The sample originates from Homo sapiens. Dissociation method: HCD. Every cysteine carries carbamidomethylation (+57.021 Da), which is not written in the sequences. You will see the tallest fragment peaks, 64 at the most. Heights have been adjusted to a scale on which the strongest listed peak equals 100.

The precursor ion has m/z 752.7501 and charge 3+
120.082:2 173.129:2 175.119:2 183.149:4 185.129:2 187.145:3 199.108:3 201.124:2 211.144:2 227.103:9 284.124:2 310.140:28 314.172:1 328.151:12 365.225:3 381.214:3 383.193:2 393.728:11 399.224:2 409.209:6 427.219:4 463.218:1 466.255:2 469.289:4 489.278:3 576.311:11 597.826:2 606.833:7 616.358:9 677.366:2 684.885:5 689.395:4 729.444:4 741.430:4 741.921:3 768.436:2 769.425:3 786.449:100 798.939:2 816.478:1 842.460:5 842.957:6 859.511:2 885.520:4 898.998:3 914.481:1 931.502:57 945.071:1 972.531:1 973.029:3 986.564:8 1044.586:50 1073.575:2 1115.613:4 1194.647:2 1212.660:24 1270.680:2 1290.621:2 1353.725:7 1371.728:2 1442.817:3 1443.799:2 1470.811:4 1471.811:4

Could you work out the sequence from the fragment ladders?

The precursor ion at m/z 752.7501 carries charge 3+, so its neutral mass is 2255.228 Da.

y ions: C-terminus first, starting mass water plus a proton (19.018):
y1 175.119: +156.101 = R
y? 489.278: +314.159 = a mass that would fit K + W
y? 576.311: +87.033 = S
y? 689.395: +113.084 = L/I
y? 786.449: +97.054 = P
y? 885.520: +99.071 = V
y? 986.564: +101.044 = T
y? 1115.613: +129.049 = E
y? 1212.660: +97.047 = P
Between the last y ion and the whole peptide (MH+): 1043.58 = a gap (residues unknown)

b ions: N-terminus first, starting mass one proton (1.007):
b? 469.289: +468.282 = a gap (residues unknown)
b? 616.358: +147.069 = F
b? 729.444: +113.086 = L/I
b? 816.478: +87.034 = S
b? 931.502: +115.024 = D
b? 1044.586: +113.084 = L/I
b? 1270.680: +226.094 = a mass that would fit E + P
b? 1371.728: +101.048 = T
b? 1470.811: +99.083 = V

Putting the steps together: (468.282 Da)FLSDLPETVPLS(314.159 Da)R. This is not a full sequence. L = Leu or Ile.

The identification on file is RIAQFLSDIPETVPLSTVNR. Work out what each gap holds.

- RIAQ: calculated 468.281, observed 468.282
- TVN: calculated 314.159, observed 314.159
The whole peptide comes to 2255.227 Da, against 2255.228 measured.

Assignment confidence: 99%
Ion assignments: 786.449 [y7]; 931.502 [b8]; 1044.586 [b9]; 310.140 [internal PET-H2O]; 1212.660 [y11]; 328.151 [internal PET]; 393.728 [y7++]; 576.311 [y5]; 227.103 [internal PE]; 616.358 [b5]; 986.564 [y9]; 606.833 [y11++]; 1353.725 [b12-H2O]; 689.395 [y6]; 885.520 [y8]; 469.289 [b4]; 427.219 [internal PETV]; 183.149 [internal IP-CO]; 1471.811 [b13 isotope]; 1115.613 [y10]; 1470.811 [b13]; 729.444 [b6]; 199.108 [internal PE-CO]; 769.425 [y7-NH3]; 365.225 [b6++]; 489.278 [y4]; 1371.728 [b12]; 466.255 [b8++]; 597.826 [y11-H2O++]; 399.224 [internal PLST]; 1270.680 [b11]; 211.144 [internal IP]; 768.436 [y7-H2O]; 120.082 [imm. F]; 1194.647 [y11-H2O]; 175.119 [y1]; 185.129 [internal IA]; 173.129 [internal LS-CO]; 201.124 [internal LS]; 677.366 [b12-H2O++]; 914.481 [b8-NH3]; 463.218 [internal FLSD]; 816.478 [b7]